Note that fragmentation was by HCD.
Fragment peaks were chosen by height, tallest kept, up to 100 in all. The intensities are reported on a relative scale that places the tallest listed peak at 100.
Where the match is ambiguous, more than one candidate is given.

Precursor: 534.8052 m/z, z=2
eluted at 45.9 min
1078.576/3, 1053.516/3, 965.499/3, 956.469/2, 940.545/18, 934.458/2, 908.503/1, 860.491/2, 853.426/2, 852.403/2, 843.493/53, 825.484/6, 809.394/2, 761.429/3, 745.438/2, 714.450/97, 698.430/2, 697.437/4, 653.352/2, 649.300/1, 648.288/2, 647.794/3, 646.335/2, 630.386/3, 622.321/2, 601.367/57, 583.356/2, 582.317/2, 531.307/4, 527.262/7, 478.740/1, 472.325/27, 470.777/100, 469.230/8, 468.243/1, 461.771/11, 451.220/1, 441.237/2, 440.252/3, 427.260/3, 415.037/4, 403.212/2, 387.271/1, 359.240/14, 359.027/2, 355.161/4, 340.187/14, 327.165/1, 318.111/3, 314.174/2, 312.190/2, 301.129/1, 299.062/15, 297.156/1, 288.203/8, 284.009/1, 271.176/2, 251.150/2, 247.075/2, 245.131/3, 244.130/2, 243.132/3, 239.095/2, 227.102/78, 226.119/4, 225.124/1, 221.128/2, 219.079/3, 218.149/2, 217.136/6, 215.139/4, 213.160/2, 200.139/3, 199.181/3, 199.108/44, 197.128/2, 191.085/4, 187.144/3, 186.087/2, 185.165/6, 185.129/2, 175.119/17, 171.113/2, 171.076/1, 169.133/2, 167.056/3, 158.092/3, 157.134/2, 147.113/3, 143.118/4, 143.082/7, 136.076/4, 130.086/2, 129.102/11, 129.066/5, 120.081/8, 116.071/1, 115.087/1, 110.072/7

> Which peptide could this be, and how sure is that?
1) GAPEIELALR (prob. 0.99)

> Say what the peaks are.
175.119 y1 | 288.203 y2 | 359.240 y3 | 472.325 y4 | 601.367 y5 | 714.450 y6 | 843.493 y7 | 940.545 y8 | 470.777 y8++ | 129.066 b2 | 226.119 b3 | 355.161 b4 | 468.243 b5 | 158.092 y1-NH3 | 271.176 y2-NH3 | 583.356 y5-H2O | 825.484 y7-H2O | 461.771 y8-H2O++ | 327.165 a4 | 440.252 a5 | 157.134 internal LA-CO | 185.129 internal LA | 199.108 internal PE-CO | 215.139 internal EI-CO | 225.124 internal EI-H2O | 227.102 internal PE | 243.132 internal EI | 340.187 internal PEI | 469.230 internal PEIE | 582.317 internal PEIEL | 653.352 internal PEIELA